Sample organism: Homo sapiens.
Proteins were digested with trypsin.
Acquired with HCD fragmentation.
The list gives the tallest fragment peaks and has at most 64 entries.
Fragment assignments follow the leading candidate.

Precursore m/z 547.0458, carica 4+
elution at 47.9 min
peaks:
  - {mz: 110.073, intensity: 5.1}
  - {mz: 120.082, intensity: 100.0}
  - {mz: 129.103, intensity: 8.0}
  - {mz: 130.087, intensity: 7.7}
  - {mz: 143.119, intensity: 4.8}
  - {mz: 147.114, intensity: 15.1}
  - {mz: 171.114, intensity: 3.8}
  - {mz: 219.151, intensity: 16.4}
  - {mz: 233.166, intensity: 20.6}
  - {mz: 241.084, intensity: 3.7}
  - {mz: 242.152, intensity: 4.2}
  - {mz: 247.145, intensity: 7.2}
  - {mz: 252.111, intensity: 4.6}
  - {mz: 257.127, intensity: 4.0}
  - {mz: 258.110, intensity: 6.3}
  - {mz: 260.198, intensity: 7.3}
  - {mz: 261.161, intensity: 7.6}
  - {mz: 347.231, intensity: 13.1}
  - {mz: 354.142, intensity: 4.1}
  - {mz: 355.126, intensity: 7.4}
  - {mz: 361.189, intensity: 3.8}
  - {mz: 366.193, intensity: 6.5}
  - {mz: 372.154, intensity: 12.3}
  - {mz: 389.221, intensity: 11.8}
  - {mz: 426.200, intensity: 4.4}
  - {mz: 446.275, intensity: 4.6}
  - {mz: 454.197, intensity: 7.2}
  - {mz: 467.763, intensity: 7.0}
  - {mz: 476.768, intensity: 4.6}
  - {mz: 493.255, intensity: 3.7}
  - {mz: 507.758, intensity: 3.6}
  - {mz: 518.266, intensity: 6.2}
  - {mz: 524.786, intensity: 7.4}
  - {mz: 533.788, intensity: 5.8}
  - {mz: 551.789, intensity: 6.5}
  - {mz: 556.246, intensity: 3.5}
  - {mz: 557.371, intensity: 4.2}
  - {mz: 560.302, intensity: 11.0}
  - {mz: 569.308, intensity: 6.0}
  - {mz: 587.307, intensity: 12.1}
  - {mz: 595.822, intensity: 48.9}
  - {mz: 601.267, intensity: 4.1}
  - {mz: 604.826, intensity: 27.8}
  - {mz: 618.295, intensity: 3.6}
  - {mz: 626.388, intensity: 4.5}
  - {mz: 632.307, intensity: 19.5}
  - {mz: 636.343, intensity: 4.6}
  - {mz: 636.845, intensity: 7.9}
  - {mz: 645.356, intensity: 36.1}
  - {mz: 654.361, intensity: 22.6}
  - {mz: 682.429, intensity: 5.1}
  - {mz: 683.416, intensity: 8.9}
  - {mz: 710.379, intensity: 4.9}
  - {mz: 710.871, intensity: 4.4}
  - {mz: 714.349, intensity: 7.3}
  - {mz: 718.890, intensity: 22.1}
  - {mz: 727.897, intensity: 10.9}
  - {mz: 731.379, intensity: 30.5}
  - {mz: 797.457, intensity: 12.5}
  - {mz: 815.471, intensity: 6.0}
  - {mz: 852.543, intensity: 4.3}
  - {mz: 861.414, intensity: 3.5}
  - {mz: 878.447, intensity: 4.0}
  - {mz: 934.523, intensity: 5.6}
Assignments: immonium H 110.073, immonium F 120.082, y1-18 129.103, y1-17 130.087, internal VA-28 143.119, y1 147.114, internal VA 171.114, internal VF-28 219.151, a2 233.166, internal IQ 242.152, internal VF 247.145, internal NH 252.111, internal AAN 257.127, internal QE 258.110, y2 260.198, b2 261.161, y3 347.231, internal QEN-18 354.142, internal NVF 361.189, internal QEN 372.154, b3 389.221, y9-18^2 467.763, y9^2 476.768, b4 518.266, y10-18^2 524.786, y10^2 533.788, y5 557.371, y11-18^2 560.302, y11^2 569.308, y12-18^2 595.822, y12^2 604.826, y6-18 626.388, b5 632.307, y13-18^2 645.356, y13^2 654.361, y7-18 683.416, b6-17 714.349, y14-18^2 718.890, y14^2 727.897, b6 731.379, y8-18 797.457, y8 815.471, b7-17 861.414, b7 878.447, y9-18 934.523
Interpretation: FIQENVFVAANHNGSPLSIK
Estimated confidence: 99%
PTMs: none; Theoretical neutral mass: 2184.1328 Da; Precursor error: +9.8 ppm; Bond coverage: 15 of 19; Taxon: Homo sapiens; Measured neutral mass: 2184.154 Da; Residues whose order the peaks leave open: F1-I2, N13-S15, P16-L17